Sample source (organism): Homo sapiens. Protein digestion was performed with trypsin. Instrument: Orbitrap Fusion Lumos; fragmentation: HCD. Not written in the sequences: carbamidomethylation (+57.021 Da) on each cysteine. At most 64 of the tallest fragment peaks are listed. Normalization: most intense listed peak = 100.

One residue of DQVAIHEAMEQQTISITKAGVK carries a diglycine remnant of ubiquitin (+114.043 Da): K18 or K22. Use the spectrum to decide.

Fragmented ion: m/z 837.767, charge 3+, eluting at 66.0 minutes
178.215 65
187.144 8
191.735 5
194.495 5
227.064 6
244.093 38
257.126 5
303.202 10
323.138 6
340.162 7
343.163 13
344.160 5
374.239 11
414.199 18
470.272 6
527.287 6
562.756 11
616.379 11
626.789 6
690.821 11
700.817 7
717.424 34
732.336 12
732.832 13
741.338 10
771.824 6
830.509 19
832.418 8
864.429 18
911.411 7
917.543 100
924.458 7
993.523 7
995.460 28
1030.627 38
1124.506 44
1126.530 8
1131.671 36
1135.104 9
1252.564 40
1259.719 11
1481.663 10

Assigned site K18: DQVAIHEAMEQQTISITK[+114.0429]AGVK. The assignment to K18 agrees with y3 at 303.202 and y4 at 374.239, while the assignment to K22 does not.

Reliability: almost certain, 99%
Assigned peaks: [(227.064, "b2-17"), (244.093, "b2"), (257.126, "internal QQ"), (303.202, "y3"), (343.163, "b3"), (374.239, "y4"), (414.199, "b4"), (470.272, "internal K[+114.0429]AGV"), (527.287, "b5"), (562.756, "b10^2"), (616.379, "y5"), (626.789, "b11^2"), (690.821, "b12^2"), (717.424, "y6"), (732.336, "b13-18^2"), (732.832, "b13-17^2"), (741.338, "b13^2"), (830.509, "y7"), (864.429, "b8"), (917.543, "y8"), (995.460, "b9"), (1030.627, "y9"), (1124.506, "b10"), (1131.671, "y10"), (1252.564, "b11"), (1259.719, "y11"), (1481.663, "b13")]